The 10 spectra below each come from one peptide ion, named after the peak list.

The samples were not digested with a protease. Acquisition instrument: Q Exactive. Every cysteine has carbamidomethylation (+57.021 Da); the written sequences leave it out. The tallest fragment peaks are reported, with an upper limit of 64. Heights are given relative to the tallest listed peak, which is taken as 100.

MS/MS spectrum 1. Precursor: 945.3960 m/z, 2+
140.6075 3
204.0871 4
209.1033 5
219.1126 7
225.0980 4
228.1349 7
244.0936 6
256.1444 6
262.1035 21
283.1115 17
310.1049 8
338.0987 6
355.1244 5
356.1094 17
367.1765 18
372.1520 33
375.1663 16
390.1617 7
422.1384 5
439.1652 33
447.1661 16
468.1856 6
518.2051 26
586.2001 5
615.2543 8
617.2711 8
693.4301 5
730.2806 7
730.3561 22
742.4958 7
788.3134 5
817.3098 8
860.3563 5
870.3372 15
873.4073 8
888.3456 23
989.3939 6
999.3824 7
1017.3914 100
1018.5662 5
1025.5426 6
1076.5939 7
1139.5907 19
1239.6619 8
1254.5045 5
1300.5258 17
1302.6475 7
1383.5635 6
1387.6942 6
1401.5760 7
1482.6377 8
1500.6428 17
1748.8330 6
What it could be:
- GGDTHFDSAEPWTVQNE [fairly confident]
Molecular formula: C81H112N22O31; Error: -4.7 ppm; From protein: Matrix metalloproteinase-14 (Mmp14, P53690); Protein positions: 210-226; Taxon: Mus musculus; Stretches of unproven order: G1-H5, P11-W12, N16-E17
Peak annotations:
  1017.3914 b_10+
  372.1520 y_3-H2O+
  888.3456 b_9+
  262.1035 y_2+
  1300.5258 b_12+
  1500.6428 b_14+
  870.3372 b_9-H2O+
  873.4073 y_7+
  615.2543 b_6+
  817.3098 b_8+
  1482.6377 b_14-H2O+
  1401.5760 b_13+
  999.3824 b_10-H2O+
  390.1617 y_3+
  730.2806 b_7+
  228.1349 internal VQ
  989.3939 a_10+
  468.1856 b_5+
  1383.5635 b_13-H2O+
  244.0936 y_2-H2O+
  860.3563 a_9+

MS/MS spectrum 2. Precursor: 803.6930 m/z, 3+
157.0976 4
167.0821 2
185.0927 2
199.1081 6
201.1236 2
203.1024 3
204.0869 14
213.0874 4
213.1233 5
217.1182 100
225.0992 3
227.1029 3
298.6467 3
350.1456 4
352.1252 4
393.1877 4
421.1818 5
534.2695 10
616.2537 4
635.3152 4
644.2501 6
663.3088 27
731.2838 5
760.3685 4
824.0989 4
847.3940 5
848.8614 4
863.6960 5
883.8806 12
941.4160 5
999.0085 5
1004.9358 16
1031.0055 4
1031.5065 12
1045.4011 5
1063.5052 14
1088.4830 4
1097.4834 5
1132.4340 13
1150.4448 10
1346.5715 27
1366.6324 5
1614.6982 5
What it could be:
- YPDMHSSSASSPVPDHALEPSPT [fairly confident]
Molecular formula: C103H153N27O38S; Error: -0.8 ppm; From protein: SEC24 homolog B, COPII coat complex component (Sec24b, Q80ZX0); Protein positions: 400-422; Taxon: Mus musculus; Stretches of unproven order: Y1-H5, S7-S11, P12-V13, P14-A17, L18-E19, P20-S21, P22-T23
Peak annotations:
  217.1182 y_2+
  663.3088 internal PDHALE
  1346.5715 b_13+
  1004.9358 b_19++
  1063.5052 y_10+
  1132.4340 b_11-H2O+
  883.8806 b_17++
  1150.4448 b_11+
  534.2695 internal PDHAL
  199.1081 y_2-H2O+
  644.2501 b_5+
  421.1818 internal PDHA
  731.2838 b_6+
  1045.4011 b_10-H2O+
  350.1456 internal PDH
  616.2537 a_5+
  213.0874 internal PD
  157.0976 internal SP-CO
  227.1029 internal EP
  225.0992 internal HS
  167.0821 internal SP-H2O
  185.0927 internal SP

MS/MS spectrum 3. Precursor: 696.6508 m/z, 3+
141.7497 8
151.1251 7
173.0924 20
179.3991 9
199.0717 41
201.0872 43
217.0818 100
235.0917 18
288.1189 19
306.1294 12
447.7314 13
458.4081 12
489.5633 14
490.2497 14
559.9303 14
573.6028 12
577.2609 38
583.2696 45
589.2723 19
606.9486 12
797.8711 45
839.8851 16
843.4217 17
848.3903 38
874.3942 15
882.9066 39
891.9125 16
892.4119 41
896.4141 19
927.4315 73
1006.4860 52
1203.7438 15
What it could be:
- KNEKDDLYKDSSGNTSAES [fairly confident]
Molecular formula: C84H134N24O38; Error: +0.7 ppm; Stretches of unproven order: K1-L7, K9-N14, E18-S19
Peak annotations:
  217.0818 y_2-H2O+
  927.4315 b_17++
  1006.4860 b_8+
  797.8711 b_14++
  201.0872 internal AE
  882.9066 b_16-H2O++
  848.3903 b_15++
  173.0924 internal AE-CO
  288.1189 y_3-H2O+
  235.0917 y_2+
  843.4217 b_7+
  839.8851 b_15-NH3++
  891.9125 b_16++
  306.1294 y_3+

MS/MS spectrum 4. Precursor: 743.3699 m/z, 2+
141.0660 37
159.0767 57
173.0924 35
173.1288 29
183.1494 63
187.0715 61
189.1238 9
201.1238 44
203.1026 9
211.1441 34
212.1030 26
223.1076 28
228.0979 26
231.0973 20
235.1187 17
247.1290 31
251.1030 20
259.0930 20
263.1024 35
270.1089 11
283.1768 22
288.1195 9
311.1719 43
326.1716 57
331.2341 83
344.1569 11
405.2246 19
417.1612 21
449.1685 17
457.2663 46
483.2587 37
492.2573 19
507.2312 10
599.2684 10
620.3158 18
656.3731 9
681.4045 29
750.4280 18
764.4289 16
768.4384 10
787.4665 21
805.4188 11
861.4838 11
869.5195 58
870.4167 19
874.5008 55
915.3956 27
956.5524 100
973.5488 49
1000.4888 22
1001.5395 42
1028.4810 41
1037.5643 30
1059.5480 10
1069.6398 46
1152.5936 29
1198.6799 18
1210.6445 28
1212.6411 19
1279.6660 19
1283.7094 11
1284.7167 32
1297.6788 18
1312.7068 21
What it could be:
- GEFDYSGSQAIKAL [fairly confident]
Molecular formula: C66H100N16O23; Error: +7.1 ppm; From protein: Multifunctional protein CAD (Cad, B2RQC6); Protein positions: 410-423; Taxon: Mus musculus; Stretches of unproven order: G1-E2, G7-I11, K12-L14
Peak annotations:
  331.2341 y_3+
  187.0715 b_2+
  159.0767 a_2+
  874.5008 y_9+
  1037.5643 y_10+
  1152.5936 y_11+
  787.4665 y_8+
  449.1685 b_4+

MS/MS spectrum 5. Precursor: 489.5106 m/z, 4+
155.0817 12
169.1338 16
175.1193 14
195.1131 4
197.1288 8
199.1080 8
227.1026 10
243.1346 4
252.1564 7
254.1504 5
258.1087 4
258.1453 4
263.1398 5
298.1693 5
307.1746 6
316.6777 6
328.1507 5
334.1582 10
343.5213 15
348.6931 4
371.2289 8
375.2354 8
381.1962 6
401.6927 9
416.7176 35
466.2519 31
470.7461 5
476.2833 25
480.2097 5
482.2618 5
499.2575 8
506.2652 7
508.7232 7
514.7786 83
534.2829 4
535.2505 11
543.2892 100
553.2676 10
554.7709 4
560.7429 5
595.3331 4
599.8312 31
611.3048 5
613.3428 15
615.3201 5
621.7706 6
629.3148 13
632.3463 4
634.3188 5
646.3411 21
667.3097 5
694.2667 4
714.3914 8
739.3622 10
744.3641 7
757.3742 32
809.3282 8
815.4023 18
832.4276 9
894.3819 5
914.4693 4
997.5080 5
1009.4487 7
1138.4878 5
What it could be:
- KELEEQLGPVAEETRAR [confident]
Molecular formula: C82H139N25O30; Error: +0.7 ppm; From protein: Apolipoprotein E (Apoe, P08226); Protein positions: 86-102; Taxon: Mus musculus; Stretches of unproven order: K1-E2, T14-A16
Peak annotations:
  543.2892 y_10++
  514.7786 y_9++
  416.7176 y_7++
  757.3742 b_6+
  599.8312 y_11++
  466.2519 y_8++
  815.4023 y_7-NH3+
  169.1338 internal PV-CO
  343.5213 y_9+++
  175.1193 y_1+
  629.3148 b_5+
  155.0817 internal GP
  739.3622 b_6-H2O+
  832.4276 y_7+
  197.1288 internal PV
  371.2289 b_3+
  252.1564 y_4++
  744.3641 y_6-NH3+
  506.2652 y_9-NH3++
  316.6777 y_5++
  381.1962 y_6++
  611.3048 b_5-H2O+
  615.3201 y_5-NH3+
  254.1504 internal GPV
  482.2618 b_4-H2O+
  258.1453 b_2+
  914.4693 y_8-NH3+
  243.1346 internal EL
  632.3463 y_5+
  534.2829 y_10-H2O++
  258.1087 internal EQ

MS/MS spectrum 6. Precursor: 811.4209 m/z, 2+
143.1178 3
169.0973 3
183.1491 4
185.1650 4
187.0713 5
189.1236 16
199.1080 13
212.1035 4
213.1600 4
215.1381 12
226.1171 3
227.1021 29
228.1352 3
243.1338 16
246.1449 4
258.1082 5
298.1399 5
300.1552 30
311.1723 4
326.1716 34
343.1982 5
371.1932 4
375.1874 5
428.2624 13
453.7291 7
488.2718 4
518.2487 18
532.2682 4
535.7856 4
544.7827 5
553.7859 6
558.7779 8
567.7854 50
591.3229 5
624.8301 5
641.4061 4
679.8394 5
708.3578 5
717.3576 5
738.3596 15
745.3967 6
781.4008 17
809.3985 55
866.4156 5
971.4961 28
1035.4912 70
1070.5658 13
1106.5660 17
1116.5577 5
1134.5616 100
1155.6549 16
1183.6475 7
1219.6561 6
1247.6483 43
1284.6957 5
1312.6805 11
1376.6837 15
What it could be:
- GTIRYM(+15.99)APEVLEGAV [confident]
Molecular formula: C71H116N18O23S; Error: +5.6 ppm; From protein: Bone morphogenetic protein receptor type-2 (Bmpr2, O35607); Protein positions: 378-392; Taxon: Mus musculus; Stretches of unproven order: G1-R4, A14-V15
Peak annotations:
  1134.5616 b_10+
  1035.4912 b_9+
  809.3985 b_7+
  567.7854 b_10++
  1247.6483 b_11+
  326.1716 internal PEV
  300.1552 internal LEG
  227.1021 internal PE
  971.4961 b_9-CH4SO+
  518.2487 b_9++
  1106.5660 a_10+
  781.4008 a_7+
  243.1338 internal LE
  189.1236 y_2+
  738.3596 b_6+
  1376.6837 b_12+
  1070.5658 b_10-CH4SO+
  199.1080 internal PE-CO
  428.2624 b_4+
  215.1381 internal TI
  558.7779 b_10-H2O++
  1183.6475 b_11-CH4SO+
  453.7291 b_8++
  745.3967 b_7-CH4SO+
  1219.6561 a_11+
  1116.5577 b_10-H2O+
  708.3578 b_13-H2O++
  298.1399 internal APE
  717.3576 b_13++
  258.1082 internal EGA
  375.1874 y_4+
  591.3229 b_5+
  679.8394 b_12-H2O++
  187.0713 internal EG
  213.1600 internal VL
  185.1650 internal VL-CO
  488.2718 y_5+
  246.1449 y_3+
  371.1932 internal LEGA
  228.1352 y_3-H2O+
  169.0973 internal AP

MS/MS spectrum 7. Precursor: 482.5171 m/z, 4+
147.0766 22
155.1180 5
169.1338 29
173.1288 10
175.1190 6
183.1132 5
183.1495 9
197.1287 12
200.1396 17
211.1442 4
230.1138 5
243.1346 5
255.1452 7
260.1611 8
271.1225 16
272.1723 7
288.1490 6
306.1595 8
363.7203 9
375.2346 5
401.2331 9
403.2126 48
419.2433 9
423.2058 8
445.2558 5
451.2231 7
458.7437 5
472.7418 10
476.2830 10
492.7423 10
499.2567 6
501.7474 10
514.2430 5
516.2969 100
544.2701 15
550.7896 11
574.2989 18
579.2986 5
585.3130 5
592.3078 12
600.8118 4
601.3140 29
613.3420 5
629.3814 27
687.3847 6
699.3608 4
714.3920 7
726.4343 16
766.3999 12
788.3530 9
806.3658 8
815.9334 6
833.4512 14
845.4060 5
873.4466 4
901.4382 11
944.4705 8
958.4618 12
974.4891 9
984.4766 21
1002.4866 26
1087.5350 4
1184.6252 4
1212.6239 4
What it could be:
- AKPVSQMRMATPLLMRP [confident]
Molecular formula: C83H147N25O21S3; Error: +1.4 ppm; From protein: H-2 class II histocompatibility antigen gamma chain (Cd74, P04441); Protein positions: 84-100; Taxon: Mus musculus; Stretches of unproven order: A1-K2, S5-A10, R16-P17
Peak annotations:
  516.2969 y_4+
  403.2126 y_3+
  601.3140 b_11++
  169.1338 internal PV-CO
  629.3814 y_5+
  200.1396 b_2+
  726.4343 y_6+
  592.3078 b_11-H2O++
  766.3999 y_13++
  197.1287 internal PV
  550.7896 b_10++
  401.2331 internal LMR
  183.1495 internal PL-CO
  363.7203 y_6++
  255.1452 y_2-NH3+
  272.1723 y_2+
  288.1490 internal MR
  815.9334 y_14++
  183.1132 b_2-NH3+
  211.1442 internal PL
  699.3608 internal PVSQMR

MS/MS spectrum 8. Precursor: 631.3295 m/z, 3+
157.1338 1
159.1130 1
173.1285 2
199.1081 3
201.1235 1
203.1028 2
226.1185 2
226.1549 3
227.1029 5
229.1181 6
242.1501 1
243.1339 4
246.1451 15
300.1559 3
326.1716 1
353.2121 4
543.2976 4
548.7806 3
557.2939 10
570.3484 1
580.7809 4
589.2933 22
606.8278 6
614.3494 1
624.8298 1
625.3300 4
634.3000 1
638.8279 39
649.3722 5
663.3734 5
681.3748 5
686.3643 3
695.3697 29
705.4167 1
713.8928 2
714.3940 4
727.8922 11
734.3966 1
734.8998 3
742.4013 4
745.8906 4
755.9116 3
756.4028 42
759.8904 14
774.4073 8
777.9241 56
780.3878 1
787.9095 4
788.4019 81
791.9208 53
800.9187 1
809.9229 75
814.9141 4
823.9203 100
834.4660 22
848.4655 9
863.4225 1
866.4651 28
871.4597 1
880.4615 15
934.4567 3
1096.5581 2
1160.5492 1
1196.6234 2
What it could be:
- VGTRRYM(+15.99)APEVLEGAIN [confident]
Molecular formula: C81H134N24O26S; Error: +2.4 ppm; Stretches of unproven order: V1-R5, Y6-E10, I16-N17
Peak annotations:
  823.9203 b_15++
  788.4019 b_14++
  638.8279 b_11++
  695.3697 b_12++
  589.2933 b_10++
  246.1451 y_2+
  759.8904 b_13++
  229.1181 y_2-NH3+
  227.1029 internal PE
  625.3300 parent-H2O+++
  580.7809 b_10-NH3++
  243.1339 internal LE
  814.9141 b_15-H2O++
  934.4567 b_8-NH3+
  686.3643 b_12-H2O++
  300.1559 y_3-NH3+
  199.1081 internal PE-CO
  242.1501 internal GAI
  326.1716 internal PEV
  863.4225 b_7-NH3+
  570.3484 b_5+
  1160.5492 b_10-NH3+
  871.4597 b_16-H2O++

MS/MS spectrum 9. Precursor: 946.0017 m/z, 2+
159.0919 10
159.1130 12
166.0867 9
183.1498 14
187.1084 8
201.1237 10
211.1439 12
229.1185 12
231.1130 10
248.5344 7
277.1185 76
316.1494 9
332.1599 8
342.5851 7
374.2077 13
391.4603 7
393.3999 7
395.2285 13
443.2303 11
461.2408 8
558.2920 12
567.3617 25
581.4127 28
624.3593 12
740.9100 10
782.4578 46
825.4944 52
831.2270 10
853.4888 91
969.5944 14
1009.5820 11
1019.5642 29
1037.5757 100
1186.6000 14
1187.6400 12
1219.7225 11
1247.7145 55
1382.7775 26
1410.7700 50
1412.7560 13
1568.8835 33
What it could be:
- TPRVLSQAPSPLYSVEF [fairly confident]
Molecular formula: C87H135N21O26; Error: +0.1 ppm; From protein: Lysosomal alpha-glucosidase (Gaa, P70699); Protein positions: 197-213; Taxon: Mus musculus; Stretches of unproven order: T1-L5, S6-Q7, P9-S10, P11-L12, S14-E16
Peak annotations:
  1037.5757 b_10+
  853.4888 b_8+
  277.1185 y_2-H2O+
  1247.7145 b_12+
  825.4944 a_8+
  1410.7700 b_13+
  782.4578 b_7+
  1019.5642 b_10-H2O+
  1382.7775 a_13+
  567.3617 b_5+
  183.1498 internal PL-CO
  374.2077 internal PLY
  395.2285 internal PSPL
  624.3593 b_12++
  229.1185 internal VE
  211.1439 internal PL
  558.2920 internal PSPLY
  159.1130 internal SV-CO
  1009.5820 a_10+
  1219.7225 a_12+
  201.1237 internal LS
  166.0867 y_1+
  316.1494 internal SVE
  461.2408 internal SPLY
  187.1084 internal SV

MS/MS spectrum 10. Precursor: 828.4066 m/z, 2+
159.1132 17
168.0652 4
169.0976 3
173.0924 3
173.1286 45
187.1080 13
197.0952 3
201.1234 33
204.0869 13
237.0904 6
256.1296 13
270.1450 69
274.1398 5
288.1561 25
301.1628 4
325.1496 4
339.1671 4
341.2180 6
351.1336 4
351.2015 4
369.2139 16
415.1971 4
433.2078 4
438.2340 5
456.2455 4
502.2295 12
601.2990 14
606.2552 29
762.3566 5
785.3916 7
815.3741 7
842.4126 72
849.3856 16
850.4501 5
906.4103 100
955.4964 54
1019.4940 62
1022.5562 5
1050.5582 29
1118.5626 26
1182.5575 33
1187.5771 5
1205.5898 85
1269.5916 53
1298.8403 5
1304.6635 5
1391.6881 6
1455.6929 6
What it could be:
- SLSVSYIGSRPASNM(+15.99)A [confident]
Molecular formula: C69H114N20O25S; Error: +0.1 ppm; From protein: Alpha-2-macroglobulin (A2M, Q7SIH1); Protein positions: 1401-1416; Taxon: Bos taurus; Stretches of unproven order: S1-L2, P11-S13, M15-A16
Peak annotations:
  906.4103 y_9+
  1205.5898 y_12-CH4SO+
  842.4126 y_9-CH4SO+
  270.1450 b_3-H2O+
  1019.4940 y_10+
  955.4964 y_10-CH4SO+
  1269.5916 y_12+
  173.1286 a_2+
  1182.5575 y_11+
  201.1234 b_2+
  606.2552 y_6+
  1050.5582 b_10+
  1118.5626 y_11-CH4SO+
  288.1561 b_3+
  159.1132 internal SV-CO
  369.2139 b_4-H2O+
  849.3856 y_8+
  187.1080 internal SV
  256.1296 internal PAS
  785.3916 y_8-CH4SO+
  1455.6929 y_14+
  1391.6881 y_14-CH4SO+
  237.0904 y_2+
  1304.6635 y_13-CH4SO+
  274.1398 internal SVS
  1022.5562 a_10+
  762.3566 y_7+
  456.2455 b_5-H2O+
  301.1628 internal GSR
  351.1336 y_3+
  169.0976 internal PA
  173.0924 y_2-CH4SO+